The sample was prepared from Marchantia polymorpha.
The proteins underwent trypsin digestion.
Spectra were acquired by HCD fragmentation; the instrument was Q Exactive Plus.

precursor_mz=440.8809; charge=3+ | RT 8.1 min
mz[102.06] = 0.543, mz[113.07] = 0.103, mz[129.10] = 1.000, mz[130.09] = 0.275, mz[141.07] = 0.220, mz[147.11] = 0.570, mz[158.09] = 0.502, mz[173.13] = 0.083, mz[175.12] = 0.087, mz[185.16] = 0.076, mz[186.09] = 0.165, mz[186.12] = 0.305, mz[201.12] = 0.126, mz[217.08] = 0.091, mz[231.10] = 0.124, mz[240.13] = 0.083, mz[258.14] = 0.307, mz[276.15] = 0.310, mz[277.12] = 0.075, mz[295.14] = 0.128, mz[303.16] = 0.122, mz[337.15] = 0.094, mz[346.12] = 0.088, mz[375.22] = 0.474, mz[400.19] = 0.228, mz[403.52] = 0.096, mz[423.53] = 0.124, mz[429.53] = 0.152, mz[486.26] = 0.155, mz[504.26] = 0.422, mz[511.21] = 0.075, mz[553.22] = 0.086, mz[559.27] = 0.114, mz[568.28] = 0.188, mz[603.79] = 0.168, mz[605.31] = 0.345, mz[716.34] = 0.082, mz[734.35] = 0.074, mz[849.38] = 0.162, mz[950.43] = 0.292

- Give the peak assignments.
  147.11 y1 +K, 276.15 y2 +E, 375.22 y3 +V, 504.26 y4 +E, 605.31 y5 +T, 303.16 y5++, 734.35 y6 +E, 849.38 y7 +D, 950.43 y8 +T, 568.28 y10++ +GK, 603.79 y11++ +A, 186.09 b2 +NA, 129.10 y1-H2O, 130.09 y1-NH3, 258.14 y2-H2O, 486.26 y4-H2O, 716.34 y6-H2O, 559.27 y10-H2O++, 158.09 a2, 186.12 internal GK, 217.08 internal TD, 231.10 internal ET, 346.12 internal TDE, 102.06 imm. E

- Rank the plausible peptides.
  NAGKTDETEVEK
Match confidence: confident, 99%

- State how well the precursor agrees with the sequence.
  The computed m/z is 440.8808; the error is therefore +0.3 ppm.

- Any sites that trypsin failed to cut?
  The chain stayed uncut after K4, which makes 1.

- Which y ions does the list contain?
  y1, y2, y3, y4, y5, y6, y7, y8, y10 and y11.